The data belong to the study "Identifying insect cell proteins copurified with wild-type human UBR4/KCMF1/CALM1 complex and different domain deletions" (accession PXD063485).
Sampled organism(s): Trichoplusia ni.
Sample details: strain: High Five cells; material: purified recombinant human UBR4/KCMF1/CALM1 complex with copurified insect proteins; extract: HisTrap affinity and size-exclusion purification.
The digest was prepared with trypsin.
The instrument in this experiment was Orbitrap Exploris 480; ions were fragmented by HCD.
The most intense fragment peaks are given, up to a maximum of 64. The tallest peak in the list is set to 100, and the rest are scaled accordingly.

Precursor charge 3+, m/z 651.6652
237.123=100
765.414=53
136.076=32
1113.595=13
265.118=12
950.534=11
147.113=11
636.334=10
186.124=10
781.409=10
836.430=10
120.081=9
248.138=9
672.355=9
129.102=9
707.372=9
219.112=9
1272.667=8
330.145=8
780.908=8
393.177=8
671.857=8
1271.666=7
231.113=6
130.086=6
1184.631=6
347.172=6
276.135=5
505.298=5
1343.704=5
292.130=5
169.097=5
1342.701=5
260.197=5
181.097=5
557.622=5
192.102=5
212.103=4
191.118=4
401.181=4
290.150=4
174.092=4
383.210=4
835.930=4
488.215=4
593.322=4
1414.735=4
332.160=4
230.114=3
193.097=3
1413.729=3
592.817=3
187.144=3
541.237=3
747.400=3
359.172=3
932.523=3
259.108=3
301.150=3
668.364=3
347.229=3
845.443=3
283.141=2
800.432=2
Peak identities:
ion	m/z
y_1	147.11
y_2	260.20
y_3	347.23
y_5	505.30
y_6	668.36
y_7	765.41
y_7++	383.21
y_8	950.53
y_9	1113.60
y_10	1184.63
y_10++	592.82
y_11	1271.67
y_11++	636.33
y_12	1342.70
y_12++	671.86
y_13	1413.73
y_13++	707.37
y_14++	780.91
b_2	265.12
b_3	393.18
y_1-H2O	129.10
y_1-NH3	130.09
y_7-H2O	747.40
y_8-H2O	932.52
y_15-H2O++	835.93
y_15-NH3++	836.43
a_2	237.12
int(FA-CO)	191.12
int(AAS-H2O)	212.10
int(FA)	219.11
int(AAS)	230.11
int(QF-CO)	248.14
int(QF)	276.14
int(FAA)	290.15
int(YQ)	292.13
int(AASA)	301.15
int(QFA)	347.17
F immonium	120.08
Y immonium	136.08
y_10++ M+1	593.32
y_12++ M+1	672.36
y_14++ M+1	781.41
y_11 M+1	1272.67
y_12 M+1	1343.70
y_13 M+1	1414.74
Interpretation: TYQFAASAYK[Carbamidomethyl]PYGTSIK
Assignment confidence: very likely, 90%
Lower-ranked matches: none in contention
Elemental formula: C91H133N21O27
Theoretical neutral mass: 1951.9680 Da
Intensity explained: 85%
Source protein: Digestive cysteine proteinase 2 (LOC113494464, A0A7E5VJZ2)
Position in protein: 68-84
Organism: Trichoplusia ni
Neutral mass: 1951.974 Da
Order not fixed by the main ion series: T1-Y2, G13-T14